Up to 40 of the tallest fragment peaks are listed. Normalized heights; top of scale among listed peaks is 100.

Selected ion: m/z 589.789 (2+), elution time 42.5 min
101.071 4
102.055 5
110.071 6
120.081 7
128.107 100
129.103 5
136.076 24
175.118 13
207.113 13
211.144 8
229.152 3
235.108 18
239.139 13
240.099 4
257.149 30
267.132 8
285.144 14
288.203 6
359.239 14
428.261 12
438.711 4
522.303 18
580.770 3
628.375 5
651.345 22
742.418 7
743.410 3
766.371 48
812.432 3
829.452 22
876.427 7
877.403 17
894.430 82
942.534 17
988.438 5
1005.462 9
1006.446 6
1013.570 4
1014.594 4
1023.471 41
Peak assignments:
* 175.118 = y1 +R
* 288.203 = y2 +L
* 359.239 = y3 +A
* 522.303 = y4 +Y
* 651.345 = y5 +E
* 766.371 = y6 +D
* 894.430 = y7 +Q
* 1023.471 = y8 +E
* 285.144 = b2 +[Acetyl]-LE
* 876.427 = y7-H2O
* 877.403 = y7-NH3
* 438.711 = y7-H2O++
* 1005.462 = y8-H2O
* 1006.446 = y8-NH3
* 267.132 = b2-H2O
* 128.107 = a1
* 257.149 = a2
* 207.113 = internal-YA-CO
* 235.108 = internal-YA
* 101.071 = imm(Q)
* 102.055 = imm(E)
* 136.076 = imm(Y)
Rank 1: [Acetyl]-LEQDEYALR
How sure: 0.99
Modifications: acetylation on the N-terminus
Formula: C51H79N13O19
Monoisotopic mass: 1177.5615 Da
Matched intensity: 79%
Bonds covered: 8 of 8
Protein: Trifunctional enzyme subunit beta, mitochondrial (HADHB, P55084)
Protein positions: 239-247
Taxon: Homo sapiens
Neutral mass: 1177.563 Da
Residues whose order the peaks leave open: none

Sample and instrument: Organism: Homo sapiens. Digestion enzyme: trypsin. Fragmentation = HCD.